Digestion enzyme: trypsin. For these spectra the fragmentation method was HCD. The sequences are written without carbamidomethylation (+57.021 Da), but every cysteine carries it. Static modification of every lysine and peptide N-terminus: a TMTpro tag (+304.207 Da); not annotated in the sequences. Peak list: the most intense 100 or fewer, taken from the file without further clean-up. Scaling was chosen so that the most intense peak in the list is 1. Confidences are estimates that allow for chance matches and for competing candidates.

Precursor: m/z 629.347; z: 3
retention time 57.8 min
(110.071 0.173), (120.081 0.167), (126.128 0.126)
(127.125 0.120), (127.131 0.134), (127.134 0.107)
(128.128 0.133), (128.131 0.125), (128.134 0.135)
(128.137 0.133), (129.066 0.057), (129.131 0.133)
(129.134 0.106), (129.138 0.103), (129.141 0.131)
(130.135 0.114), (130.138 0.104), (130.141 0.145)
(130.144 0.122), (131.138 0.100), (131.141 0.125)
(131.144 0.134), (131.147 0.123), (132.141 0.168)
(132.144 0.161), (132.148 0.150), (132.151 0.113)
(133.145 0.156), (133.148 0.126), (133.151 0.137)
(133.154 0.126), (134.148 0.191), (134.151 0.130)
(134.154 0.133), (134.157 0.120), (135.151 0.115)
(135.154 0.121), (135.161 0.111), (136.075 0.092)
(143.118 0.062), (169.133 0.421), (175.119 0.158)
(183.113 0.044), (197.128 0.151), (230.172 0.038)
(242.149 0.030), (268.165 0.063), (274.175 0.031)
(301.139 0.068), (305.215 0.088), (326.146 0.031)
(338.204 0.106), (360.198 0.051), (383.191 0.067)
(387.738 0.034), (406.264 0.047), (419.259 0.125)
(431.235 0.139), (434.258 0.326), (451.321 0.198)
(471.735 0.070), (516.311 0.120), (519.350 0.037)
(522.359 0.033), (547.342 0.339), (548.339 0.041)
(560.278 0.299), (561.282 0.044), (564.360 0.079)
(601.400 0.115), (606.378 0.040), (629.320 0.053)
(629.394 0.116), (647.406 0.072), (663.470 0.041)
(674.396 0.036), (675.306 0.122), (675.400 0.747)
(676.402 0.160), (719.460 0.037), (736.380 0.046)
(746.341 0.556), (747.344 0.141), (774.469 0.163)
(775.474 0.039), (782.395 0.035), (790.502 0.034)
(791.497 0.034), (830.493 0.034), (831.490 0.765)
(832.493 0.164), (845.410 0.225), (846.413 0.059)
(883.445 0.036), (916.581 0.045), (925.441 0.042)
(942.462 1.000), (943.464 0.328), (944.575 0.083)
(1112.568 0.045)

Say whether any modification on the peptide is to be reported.
No, nothing to report.

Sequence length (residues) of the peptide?
Its length is 15 residues.

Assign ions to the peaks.
| m/z | ion |
|---|---|
| 175.119 | y1 +R |
| 360.198 | y3 +GQ |
| 431.235 | y4 +A |
| 560.278 | y5 +E |
| 675.306 | y6 +D |
| 746.341 | y7 +A |
| 845.410 | y8 +V |
| 942.462 | y9 +P |
| 471.735 | y9 2+ |
| 1112.568 | y11 +GI |
| 434.258 | b1 +E |
| 547.342 | b2 +L |
| 675.400 | b3 +Q |
| 774.469 | b4 +V |
| 831.490 | b5 +G |
| 944.575 | b6 +I |
| 925.441 | y9-NH3 |
| 406.264 | a1 |
| 519.350 | a2 |
| 647.406 | a3 |
| 916.581 | a6 |
| 129.066 | AG internal |
| 169.133 | PV-CO internal |
| 197.128 | PV internal |
| 242.149 | LQ internal |
| 268.165 | GIP internal |
| 383.191 | PVAD internal |
| 305.215 | tag ion |
| 126.128 | reporter |
| 127.125 | reporter |
| 127.131 | reporter |
| 127.134 | reporter |
| 128.128 | reporter |
| 128.131 | reporter |
| 128.134 | reporter |
| 128.137 | reporter |
| 129.131 | reporter |
| 129.134 | reporter |
| 129.138 | reporter |
| 129.141 | reporter |
| 130.135 | reporter |
| 130.138 | reporter |
| 130.141 | reporter |
| 130.144 | reporter |
| 131.138 | reporter |
| 131.141 | reporter |
| 131.144 | reporter |
| 131.147 | reporter |
| 132.141 | reporter |
| 132.144 | reporter |
| 132.148 | reporter |
| 132.151 | reporter |
| 133.145 | reporter |
| 133.148 | reporter |
| 133.151 | reporter |
| 133.154 | reporter |
| 134.148 | reporter |
| 134.151 | reporter |
| 134.154 | reporter |
| 134.157 | reporter |
| 135.151 | reporter |
| 135.154 | reporter |
| 135.161 | reporter |
| 561.282 | y5 isotope |
| 676.402 | b3 isotope |
| 747.344 | y7 isotope |
| 775.474 | b4 isotope |
| 832.493 | b5 isotope |
| 846.413 | y8 isotope |
| 943.464 | y9 isotope |

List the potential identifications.
1) ELQVGIPVADEAGQR (0.99)

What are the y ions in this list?
y1, y3, y4, y5, y6, y7, y8, y9 and y11.

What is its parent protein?
Sideroflexin-3 (SFXN3, Q9BWM7), residues 199 to 213.

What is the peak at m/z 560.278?
The signal at m/z 560.278 is annotated y5: the last 5 residues (EAGQR), charge 1+.

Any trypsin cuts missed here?
None present.